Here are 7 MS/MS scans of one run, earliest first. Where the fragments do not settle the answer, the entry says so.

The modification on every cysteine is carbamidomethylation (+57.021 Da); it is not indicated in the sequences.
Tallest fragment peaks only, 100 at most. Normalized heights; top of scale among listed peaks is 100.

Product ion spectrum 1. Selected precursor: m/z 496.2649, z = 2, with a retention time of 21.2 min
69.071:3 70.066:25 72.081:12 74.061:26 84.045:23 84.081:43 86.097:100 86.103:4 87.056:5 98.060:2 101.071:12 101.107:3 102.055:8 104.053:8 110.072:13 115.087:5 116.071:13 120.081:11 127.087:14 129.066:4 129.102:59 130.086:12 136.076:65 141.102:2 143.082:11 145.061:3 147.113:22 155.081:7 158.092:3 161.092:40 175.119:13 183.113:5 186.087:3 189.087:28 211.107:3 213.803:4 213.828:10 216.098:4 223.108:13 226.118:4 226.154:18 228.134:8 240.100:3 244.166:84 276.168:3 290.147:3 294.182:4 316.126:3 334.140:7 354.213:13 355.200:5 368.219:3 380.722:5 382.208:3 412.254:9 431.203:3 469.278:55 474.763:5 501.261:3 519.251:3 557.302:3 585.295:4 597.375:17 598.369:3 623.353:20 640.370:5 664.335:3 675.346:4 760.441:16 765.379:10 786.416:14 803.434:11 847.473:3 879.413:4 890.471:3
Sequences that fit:
1. TSYK(+43.01)GPAPK (highly likely, 90%)
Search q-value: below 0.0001
Residues whose order the peaks leave open: P6-A7
Peak assignments:
imm. P 70.07
a1 74.06
imm. K-NH3 84.08
imm. K 101.11
int. GP-CO 127.09
y1-H2O 129.10
y1-NH3 130.09
imm. Y 136.08
y1 147.11
int. GP 155.08
a2 161.09
b2 189.09
int. GPA 226.12
y2-H2O 226.15
y2 244.17
b3-H2O 334.14
y4 412.25
y5 469.28
y6-NH3 623.35
y6 640.37
y7-NH3 786.42
y7 803.43
y8 890.47

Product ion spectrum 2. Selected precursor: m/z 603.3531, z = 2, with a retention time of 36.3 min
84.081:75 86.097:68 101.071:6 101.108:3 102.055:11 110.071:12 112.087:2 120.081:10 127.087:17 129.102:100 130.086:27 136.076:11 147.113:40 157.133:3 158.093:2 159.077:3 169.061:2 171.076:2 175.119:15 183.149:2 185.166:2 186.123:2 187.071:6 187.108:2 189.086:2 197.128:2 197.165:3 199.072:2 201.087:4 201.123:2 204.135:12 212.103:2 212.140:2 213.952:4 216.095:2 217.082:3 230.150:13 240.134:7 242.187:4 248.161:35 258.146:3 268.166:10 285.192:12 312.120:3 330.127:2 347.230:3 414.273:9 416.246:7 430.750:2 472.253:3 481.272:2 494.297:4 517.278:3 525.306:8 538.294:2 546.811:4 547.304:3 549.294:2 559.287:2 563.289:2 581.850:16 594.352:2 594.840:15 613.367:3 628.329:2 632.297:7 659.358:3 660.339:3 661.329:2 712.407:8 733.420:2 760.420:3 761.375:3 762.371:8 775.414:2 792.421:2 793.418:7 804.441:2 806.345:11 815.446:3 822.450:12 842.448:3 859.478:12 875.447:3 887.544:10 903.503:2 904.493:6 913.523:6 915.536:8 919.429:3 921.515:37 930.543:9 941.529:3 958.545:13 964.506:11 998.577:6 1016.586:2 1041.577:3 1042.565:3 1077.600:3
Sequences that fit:
1. IK(+43.01)VGRDFVTK (more likely than not, 80%)
2. (+43.01)-IKVGRDFVTK (less likely, 10%)
Same sequence; the site is what is uncertain.
Peak assignments, taking the likeliest candidate:
imm. K-NH3 84.08
imm. L/I 86.10
imm. K 101.11
imm. R-NH3 112.09
imm. F 120.08
y1-H2O 129.10
y1-NH3 130.09
y1 147.11
int. VT 201.12
y2-H2O 230.15
y2 248.16
b2-NH3 268.17
b2 285.19
y3 347.23
y4 494.30
y9-NH3++ 538.29
y9++ 546.81
p-H2O++ 594.35
p-NH3++ 594.84
b6 712.41
y7-H2O 804.44
y7 822.45
b7-NH3 842.45
b7 859.48
y8-H2O 903.50
y8-NH3 904.49
y8 921.52
b8-NH3 941.53
b8 958.55
b9-H2O 1041.58
b9-NH3 1042.57

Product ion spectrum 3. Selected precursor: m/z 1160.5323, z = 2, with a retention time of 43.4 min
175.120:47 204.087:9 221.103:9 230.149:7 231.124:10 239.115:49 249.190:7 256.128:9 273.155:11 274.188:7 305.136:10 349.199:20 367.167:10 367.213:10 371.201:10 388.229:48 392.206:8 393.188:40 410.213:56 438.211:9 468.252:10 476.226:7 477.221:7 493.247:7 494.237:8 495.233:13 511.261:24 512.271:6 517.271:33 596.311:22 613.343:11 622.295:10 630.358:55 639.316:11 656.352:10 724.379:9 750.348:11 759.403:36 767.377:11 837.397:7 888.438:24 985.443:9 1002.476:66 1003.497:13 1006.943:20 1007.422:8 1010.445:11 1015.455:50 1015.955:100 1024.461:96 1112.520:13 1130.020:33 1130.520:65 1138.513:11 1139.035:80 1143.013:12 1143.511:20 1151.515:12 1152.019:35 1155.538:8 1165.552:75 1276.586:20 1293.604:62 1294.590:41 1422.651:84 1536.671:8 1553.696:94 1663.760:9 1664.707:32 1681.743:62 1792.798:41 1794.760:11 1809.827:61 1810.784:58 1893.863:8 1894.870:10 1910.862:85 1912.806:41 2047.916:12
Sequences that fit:
1. TK(+43.01)HTQQMEQYNEELENVR (more likely than not, 65%)
2. (+43.01)-TKHTQQMEQYNEELENVR (less likely, 25%)
Same sequence; the site is what is uncertain.
Peak assignments, taking the likeliest candidate:
y1 175.12
int. HT-H2O 221.10
int. HT 239.12
b2-NH3 256.13
b2 273.16
y2 274.19
y3-NH3 371.20
y3 388.23
b3-H2O 392.21
b3-NH3 393.19
b3 410.21
b4-H2O 493.25
b4-NH3 494.24
int. HTQQ 495.23
b4 511.26
y4 517.27
b5-NH3 622.30
y5 630.36
b5 639.32
b6-NH3 750.35
y6 759.40
b6 767.38
y7 888.44
y8-NH3 985.44
y8 1002.48
b8-NH3 1010.45
y16-H2O++ 1015.46
y16-NH3++ 1015.96
y16++ 1024.46
b9-NH3 1138.51
p-H2O++ 1151.52
p-NH3++ 1152.02
b9 1155.54
y9 1165.55
y10-NH3 1276.59
y10 1293.60
y11 1422.65
y12-NH3 1536.67
y12 1553.70
y13-H2O 1663.76
y13-NH3 1664.71
y13 1681.74
y14-NH3 1792.80
y14 1809.83
y15-NH3 1893.86
y15-NH3 isotope 1894.87
y15 1910.86
y16 2047.92

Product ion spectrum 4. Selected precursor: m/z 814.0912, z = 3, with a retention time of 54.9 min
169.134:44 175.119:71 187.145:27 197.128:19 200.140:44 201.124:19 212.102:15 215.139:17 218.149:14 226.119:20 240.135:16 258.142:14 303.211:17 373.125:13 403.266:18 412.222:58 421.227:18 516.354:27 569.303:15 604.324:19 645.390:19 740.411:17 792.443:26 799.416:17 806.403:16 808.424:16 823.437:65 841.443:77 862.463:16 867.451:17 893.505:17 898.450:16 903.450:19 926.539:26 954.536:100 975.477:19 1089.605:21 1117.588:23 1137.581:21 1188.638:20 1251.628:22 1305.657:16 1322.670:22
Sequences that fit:
1. TSRPNIATIYANDETFEIGKAK as its M+1 isotope (almost certain, 99%)
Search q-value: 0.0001
Residues whose order the peaks leave open: T1-A7, D13-E14, T15-F16, G19-K20, A21-K22
Peak assignments:
int. TI-CO 187.15
int. TI-H2O 197.13
y2-H2O 200.14
y2-NH3 201.12
int. PN 212.10
int. TI 215.14
y2 218.15
y4 403.27
b8-H2O++ 412.22
b8++ 421.23
y5 516.35
y10++ 569.30
y6 645.39
b7 740.41
b8-H2O 823.44
b8 841.44
y8 893.51
a9 926.54
b9 954.54
a10 1089.61
b10 1117.59
y10 1137.58
b11 1188.64
y11 1251.63
y12-NH3 1305.66
y12 1322.67

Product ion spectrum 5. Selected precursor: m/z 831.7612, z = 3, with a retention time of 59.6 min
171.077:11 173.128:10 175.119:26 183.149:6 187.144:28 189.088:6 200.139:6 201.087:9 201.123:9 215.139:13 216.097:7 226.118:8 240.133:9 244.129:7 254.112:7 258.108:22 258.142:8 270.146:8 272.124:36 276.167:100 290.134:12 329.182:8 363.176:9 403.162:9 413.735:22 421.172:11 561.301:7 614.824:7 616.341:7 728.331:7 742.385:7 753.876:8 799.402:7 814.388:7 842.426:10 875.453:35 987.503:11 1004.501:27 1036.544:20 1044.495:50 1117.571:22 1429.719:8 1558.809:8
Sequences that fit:
1. STTMVNTAKEGAALLEGEKLGDTR as its M+1 isotope (highly likely, 90%)
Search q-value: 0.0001
Residues whose order the peaks leave open: S1-T2, V5-K9, E10-L14, G17-K19, L20-D22
Peak assignments:
b2-H2O 171.08
y1 175.12
b2 189.09
int. AK 200.14
y4-NH3++ 216.10
int. KE-H2O 240.13
int. EGA 258.11
int. KE 258.14
b3-H2O 272.12
y2 276.17
b3 290.13
int. AKE 329.18
b4-H2O 403.16
b4 421.17
y5 561.30
y8 875.45
y9 1004.50
y20++ 1036.54
y10 1117.57
y15 1558.81

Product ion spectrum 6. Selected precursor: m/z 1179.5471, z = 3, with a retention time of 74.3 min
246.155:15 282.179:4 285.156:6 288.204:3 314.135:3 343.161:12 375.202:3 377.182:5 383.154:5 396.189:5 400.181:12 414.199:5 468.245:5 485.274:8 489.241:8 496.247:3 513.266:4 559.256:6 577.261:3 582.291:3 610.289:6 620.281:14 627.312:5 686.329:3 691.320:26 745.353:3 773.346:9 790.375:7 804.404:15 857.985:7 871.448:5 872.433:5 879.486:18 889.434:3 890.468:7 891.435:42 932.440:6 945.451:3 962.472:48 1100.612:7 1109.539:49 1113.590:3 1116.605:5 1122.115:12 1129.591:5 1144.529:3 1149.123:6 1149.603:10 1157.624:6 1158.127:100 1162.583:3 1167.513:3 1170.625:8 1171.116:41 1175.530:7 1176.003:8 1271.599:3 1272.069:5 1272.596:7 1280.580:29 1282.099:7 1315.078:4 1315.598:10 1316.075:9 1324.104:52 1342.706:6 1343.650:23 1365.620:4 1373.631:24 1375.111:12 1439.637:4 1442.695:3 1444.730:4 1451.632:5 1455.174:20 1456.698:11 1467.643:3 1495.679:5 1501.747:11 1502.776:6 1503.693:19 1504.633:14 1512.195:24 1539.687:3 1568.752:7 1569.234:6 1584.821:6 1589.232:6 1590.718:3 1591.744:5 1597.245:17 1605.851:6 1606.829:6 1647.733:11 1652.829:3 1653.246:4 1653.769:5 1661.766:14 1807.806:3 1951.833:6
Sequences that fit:
1. NVEGLNYVSPIRNQGSCGSCYAFASLAMNEAR as its M+1 isotope (almost certain, 99%)
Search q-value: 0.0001
Residues whose order the peaks leave open: N1-V2, P10-I11, N13-Q14, G15-C17, Y21-A22, A31-R32
Peak assignments:
y2 246.16
int. GLN 285.16
b3 343.16
y3 375.20
int. NYV 377.18
b4-NH3 383.15
b4 400.18
int. EGLN 414.20
a5 485.27
y4 489.24
b5-NH3 496.25
b5 513.27
y11-NH3++ 582.29
b6-NH3 610.29
y5 620.28
b6 627.31
y6 691.32
b7-NH3 773.35
b7 790.38
y7 804.40
b8-H2O 871.45
b8 889.43
y8 891.44
y9-NH3 945.45
y9 962.47
y10 1109.54
y11-H2O 1162.58
y21++ 1175.53
y23-NH3++ 1272.07
y23++ 1280.58
y24-H2O++ 1315.08
y24-NH3++ 1315.60
y24++ 1324.10
b12 1342.71
y12 1343.65
y25++ 1373.63
y26++ 1455.17
y13 1503.69
y27++ 1512.20
y28++ 1568.75
b14 1584.82
y14 1590.72
y29++ 1597.25
y15 1647.73
y30-NH3++ 1653.25
y30++ 1661.77
y18 1951.83

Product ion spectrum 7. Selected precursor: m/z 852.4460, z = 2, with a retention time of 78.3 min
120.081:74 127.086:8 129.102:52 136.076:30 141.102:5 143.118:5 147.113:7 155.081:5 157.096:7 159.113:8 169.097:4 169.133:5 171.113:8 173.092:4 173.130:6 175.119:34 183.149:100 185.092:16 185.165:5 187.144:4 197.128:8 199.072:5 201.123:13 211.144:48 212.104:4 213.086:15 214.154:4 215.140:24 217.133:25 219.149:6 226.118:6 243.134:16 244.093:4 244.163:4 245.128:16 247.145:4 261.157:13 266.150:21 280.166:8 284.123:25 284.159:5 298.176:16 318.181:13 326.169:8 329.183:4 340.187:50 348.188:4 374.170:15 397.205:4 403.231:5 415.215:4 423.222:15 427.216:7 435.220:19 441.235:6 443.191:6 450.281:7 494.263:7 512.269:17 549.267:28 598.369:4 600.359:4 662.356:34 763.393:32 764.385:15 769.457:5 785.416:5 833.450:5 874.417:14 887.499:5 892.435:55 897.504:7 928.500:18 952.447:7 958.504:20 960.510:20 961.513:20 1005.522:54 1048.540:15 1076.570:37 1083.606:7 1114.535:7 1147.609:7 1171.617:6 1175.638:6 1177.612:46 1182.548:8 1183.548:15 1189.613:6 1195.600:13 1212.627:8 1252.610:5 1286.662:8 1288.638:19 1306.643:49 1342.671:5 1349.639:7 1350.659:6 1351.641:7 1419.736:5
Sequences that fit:
1. VSPIETAIETLNSSNK as its M+1 isotope (almost certain, 99%)
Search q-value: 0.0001
Residues whose order the peaks leave open: V1-P3
Peak assignments:
y1-H2O 129.10
y1 147.11
a2 159.11
b2-H2O 169.10
y2 261.16
b3-H2O 266.15
int. SPI-H2O 280.17
b3 284.16
int. SPI 298.18
int. TLN 329.18
int. PIE 340.19
y3 348.19
int. SPIE 427.22
y4 435.22
int. PIET 441.24
y9-H2O++ 494.26
int. PIETA 512.27
y5 549.27
y6 662.36
y7 763.39
y8-H2O 874.42
y8 892.44
y9 1005.52
y10 1076.57
y11 1177.61
y12-H2O 1288.64
y12 1306.64
y13 1419.74

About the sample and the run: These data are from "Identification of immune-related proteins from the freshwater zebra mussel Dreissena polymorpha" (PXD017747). The sample was obtained from Dreissena polymorpha. The proteins were cleaved with trypsin. The experiment used Q Exactive HF as its mass spectrometer.